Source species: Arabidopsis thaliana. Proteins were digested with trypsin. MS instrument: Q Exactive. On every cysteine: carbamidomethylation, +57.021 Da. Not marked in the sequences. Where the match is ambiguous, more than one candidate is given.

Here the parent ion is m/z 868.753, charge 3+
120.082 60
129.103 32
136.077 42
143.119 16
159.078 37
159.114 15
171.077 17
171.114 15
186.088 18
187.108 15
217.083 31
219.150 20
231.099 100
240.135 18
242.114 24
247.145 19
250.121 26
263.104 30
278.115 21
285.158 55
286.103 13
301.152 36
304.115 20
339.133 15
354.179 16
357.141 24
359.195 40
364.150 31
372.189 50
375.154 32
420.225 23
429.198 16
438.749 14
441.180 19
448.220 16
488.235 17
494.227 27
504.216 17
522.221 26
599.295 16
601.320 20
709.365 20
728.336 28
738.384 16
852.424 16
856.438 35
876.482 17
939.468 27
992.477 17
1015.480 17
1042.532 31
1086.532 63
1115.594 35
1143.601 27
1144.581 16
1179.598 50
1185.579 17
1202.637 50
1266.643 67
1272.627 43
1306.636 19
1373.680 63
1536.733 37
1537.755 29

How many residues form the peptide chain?
Residues: 23.

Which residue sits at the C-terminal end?
Aspartate, written D.

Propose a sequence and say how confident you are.
ASTDFVGLNYYTSVFSNHLEKPD
Probability correct: 99%

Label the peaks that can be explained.
231.099 y2 | 359.195 y3 | 488.235 y4 | 601.320 y5 | 738.384 y6 | 852.424 y7 | 939.468 y8 | 1086.532 y9 | 1185.579 y10 | 1272.627 y11 | 1373.680 y12 | 1536.733 y13 | 992.477 y17++ | 159.078 b2 | 375.154 b4 | 522.221 b5 | 242.114 b3-H2O | 357.141 b4-H2O | 504.216 b5-H2O | 494.227 a5 | 143.119 int. GL-CO | 159.114 int. SV-CO | 171.114 int. GL | 187.108 int. SV | 217.083 int. TD | 219.150 int. FV-CO | 247.145 int. FV | 250.121 int. NY-CO | 263.104 int. DF | 278.115 int. NY | 285.158 int. GLN | 286.103 int. STD-H2O | 304.115 int. STD | 364.150 int. TDF | 441.180 int. NYY | 448.220 int. GLNY | 120.082 immonium F | 136.077 immonium Y

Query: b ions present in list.
b2, b4 and b5.

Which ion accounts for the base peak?
mz=231.099; ion=y2; description=the last 2 residues (PD), charge 1+